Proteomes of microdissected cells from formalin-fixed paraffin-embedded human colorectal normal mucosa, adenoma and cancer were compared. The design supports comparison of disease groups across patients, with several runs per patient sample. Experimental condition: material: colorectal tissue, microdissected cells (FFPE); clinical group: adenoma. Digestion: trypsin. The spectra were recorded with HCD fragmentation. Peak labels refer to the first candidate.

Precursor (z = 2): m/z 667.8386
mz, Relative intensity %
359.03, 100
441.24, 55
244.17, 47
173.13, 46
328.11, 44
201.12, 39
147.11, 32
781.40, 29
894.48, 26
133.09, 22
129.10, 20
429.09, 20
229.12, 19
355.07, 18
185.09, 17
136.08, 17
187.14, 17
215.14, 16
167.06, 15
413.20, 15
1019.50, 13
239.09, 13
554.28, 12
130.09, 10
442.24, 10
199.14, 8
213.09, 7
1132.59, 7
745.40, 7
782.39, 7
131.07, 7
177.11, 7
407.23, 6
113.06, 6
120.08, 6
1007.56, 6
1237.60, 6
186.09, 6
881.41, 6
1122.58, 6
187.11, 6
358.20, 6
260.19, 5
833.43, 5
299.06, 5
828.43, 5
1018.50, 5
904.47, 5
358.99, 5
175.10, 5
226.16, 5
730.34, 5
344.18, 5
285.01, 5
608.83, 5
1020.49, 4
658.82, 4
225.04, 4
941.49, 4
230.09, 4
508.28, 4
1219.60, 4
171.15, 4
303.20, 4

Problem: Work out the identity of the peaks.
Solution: y2 at 244.17; b3 at 328.11; y1 at 147.11; y6 at 781.40; y7 at 894.48; y1-H2O at 129.10; a2 at 185.09; imm(Y) at 136.08; b5 at 554.28; y1-NH3 at 130.09; b2 at 213.09; y3 at 407.23; y8 at 1007.56; y10 at 1237.60; y9 at 1122.58; y2-H2O at 226.16; parent-H2O(2+) at 658.82; y4 at 508.28; y10-H2O at 1219.60

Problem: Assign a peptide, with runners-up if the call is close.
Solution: PDDLLIC(cam)TYPK, probability 99%

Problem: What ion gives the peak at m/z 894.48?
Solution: The peak at m/z 894.48 is the ion y7, which here means the last 7 residues (LICTYPK), charge 1+.

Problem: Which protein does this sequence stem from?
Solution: Sulfotransferase 1C2 (SULT1C2, O00338), residues 39 to 49.

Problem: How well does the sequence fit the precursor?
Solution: By calculation the m/z is 667.8367, which means an error of +2.9 ppm.

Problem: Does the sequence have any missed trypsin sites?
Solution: There are none.